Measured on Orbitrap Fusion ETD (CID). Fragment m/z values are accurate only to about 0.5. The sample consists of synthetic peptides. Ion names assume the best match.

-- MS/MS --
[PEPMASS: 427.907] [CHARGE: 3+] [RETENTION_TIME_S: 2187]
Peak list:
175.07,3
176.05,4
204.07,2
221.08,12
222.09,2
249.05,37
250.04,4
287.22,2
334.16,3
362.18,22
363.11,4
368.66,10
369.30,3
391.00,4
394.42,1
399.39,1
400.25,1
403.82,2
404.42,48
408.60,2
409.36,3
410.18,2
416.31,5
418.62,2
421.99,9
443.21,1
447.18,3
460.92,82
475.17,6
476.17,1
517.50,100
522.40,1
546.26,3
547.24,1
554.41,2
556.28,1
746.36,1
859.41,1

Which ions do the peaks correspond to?
175.07,y1
368.66,y5^2
404.42,y6^2
460.92,y7^2
517.50,y8^2
391.00,y9^3
249.05,b2
362.18,b3
475.17,b4
546.26,b5
221.08,a2
334.16,a3
447.18,a4
421.99,precursor-H2O^3
363.11,b3 M+1
476.17,b4 M+1
547.24,b5 M+1

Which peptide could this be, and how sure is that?
#1 (pyro)-QHLLAYLRER - 99%

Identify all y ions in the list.
y1, y5, y6, y7, y8 and y9.

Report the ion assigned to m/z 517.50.
The signal at m/z 517.50 is annotated y8^2: the last 8 residues (LLAYLRER), charge 2+.